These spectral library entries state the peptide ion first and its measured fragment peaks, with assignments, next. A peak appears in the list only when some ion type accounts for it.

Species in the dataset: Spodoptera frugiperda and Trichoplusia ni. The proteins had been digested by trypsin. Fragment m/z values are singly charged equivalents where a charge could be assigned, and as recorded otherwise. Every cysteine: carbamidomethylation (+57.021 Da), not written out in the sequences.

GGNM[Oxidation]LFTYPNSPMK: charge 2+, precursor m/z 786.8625
129.102 1 y1-18
130.086 2 y1-17
147.112 5 y1
229.094 21 b3
261.125 2 y2-17
262.085 5 int NM[Oxidation]
278.153 5 y2
281.126 2 int PNS-18
299.134 9 int PNS
312.130 2 b4-64
319.107 2 int GNM[Oxidation]
375.166 2 int YPN
375.209 36 y3
376.127 25 b4
425.215 8 b5-64
461.218 11 a5
462.242 17 y4
472.187 6 b5-17
489.215 6 b5
559.259 2 y5-17
572.282 6 b6-64
576.281 5 y5
619.262 2 b6-17
655.323 6 y6-18
673.335 100 y6
818.390 2 y7-18
819.372 2 y7-17
836.399 44 y7
919.428 2 y8-18
937.446 74 y8
1066.502 7 y9-18
1067.485 5 y9-17
1084.513 88 y9
1197.593 34 y10
Conf.: very high

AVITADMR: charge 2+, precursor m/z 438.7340
143.118 63 a2
158.093 3 y1-17
171.113 32 b2
175.119 8 y1
187.145 7 int IT-28
197.130 3 int IT-18
215.139 6 int IT
284.197 3 b3
288.119 4 int TAD
289.134 5 y2-17
306.160 96 y2
401.204 2 int ITAD
404.162 3 y3-17
421.186 7 y3
475.197 2 y4-17
492.224 29 y4
575.261 3 y5-18
576.247 3 y5-17
593.272 98 y5
688.348 5 y6-18
689.335 3 y6-17
706.356 100 y6
Conf.: very high